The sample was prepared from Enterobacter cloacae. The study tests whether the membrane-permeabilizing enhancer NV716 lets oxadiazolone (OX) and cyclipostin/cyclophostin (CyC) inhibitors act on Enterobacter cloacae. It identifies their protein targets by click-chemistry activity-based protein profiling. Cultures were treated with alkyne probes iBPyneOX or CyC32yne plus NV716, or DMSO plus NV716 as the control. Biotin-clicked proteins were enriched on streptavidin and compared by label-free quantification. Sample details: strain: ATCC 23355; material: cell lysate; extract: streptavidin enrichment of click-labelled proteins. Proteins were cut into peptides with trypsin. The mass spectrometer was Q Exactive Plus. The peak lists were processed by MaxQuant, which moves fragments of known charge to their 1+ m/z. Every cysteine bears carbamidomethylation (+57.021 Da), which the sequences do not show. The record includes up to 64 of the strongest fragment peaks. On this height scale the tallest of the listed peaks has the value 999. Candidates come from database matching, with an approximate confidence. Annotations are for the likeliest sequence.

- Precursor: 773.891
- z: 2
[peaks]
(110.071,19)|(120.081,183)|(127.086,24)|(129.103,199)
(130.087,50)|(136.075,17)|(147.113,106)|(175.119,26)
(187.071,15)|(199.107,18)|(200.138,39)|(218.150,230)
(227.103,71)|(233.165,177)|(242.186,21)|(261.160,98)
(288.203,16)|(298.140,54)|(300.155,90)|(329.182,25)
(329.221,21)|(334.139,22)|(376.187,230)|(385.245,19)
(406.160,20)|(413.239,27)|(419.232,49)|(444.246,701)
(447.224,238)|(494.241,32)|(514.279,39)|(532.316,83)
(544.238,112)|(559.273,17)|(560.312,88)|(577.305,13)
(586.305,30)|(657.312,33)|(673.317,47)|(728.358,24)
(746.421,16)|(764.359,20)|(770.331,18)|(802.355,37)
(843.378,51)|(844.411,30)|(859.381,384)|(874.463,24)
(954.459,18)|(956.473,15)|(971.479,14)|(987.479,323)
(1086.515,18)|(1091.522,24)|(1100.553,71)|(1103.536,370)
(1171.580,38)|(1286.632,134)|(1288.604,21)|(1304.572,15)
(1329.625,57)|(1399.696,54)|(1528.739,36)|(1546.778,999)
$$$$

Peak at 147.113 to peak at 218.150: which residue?
The peaks are 71.037 apart, matching alanine (A) with residue mass 71.037.

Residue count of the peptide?
14 amino acid residues.

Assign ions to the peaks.
mz,ion
147.113,y1+ +K
218.150,y2+ +A
444.246,y4+ +PE
559.273,y5+ +D
673.317,y6+ +N
802.355,y7+ +E
859.381,y8+ +G
987.479,y9+ +K
494.241,y9++
1100.553,y10+ +L
586.305,y11++ +A
1286.632,y12+ +D
1399.696,y13+ +L
261.160,b2+ +FL
376.187,b3+ +D
447.224,b4+ +A
560.312,b5+ +L
874.463,b8+ +KGE
1103.536,b10+ +ND
1329.625,b12+ +PE
129.103,y1-H2O+
130.087,y1-NH3+
200.138,y2-H2O+
329.182,y3-H2O+
971.479,b9-NH3+
1086.515,b10-NH3+
233.165,a2+
419.232,a4+
532.316,a5+
1546.778,p+
187.071,DA internal
199.107,PE-CO internal
227.103,PE internal
242.186,LK internal
298.140,PEA internal
300.155,LDA internal
413.239,LDAL internal
120.081,immonium F

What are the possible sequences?
FLDALKGENDPEAK 99%

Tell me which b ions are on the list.
b2, b3, b4, b5, b8, b10 and b12.

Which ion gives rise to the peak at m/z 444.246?
That's y4+ at m/z 444.246, in other words the last 4 residues (PEAK), charge 1+.

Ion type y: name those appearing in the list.
y1, y2, y4, y5, y6, y7, y8, y9, y10, y11, y12 and y13.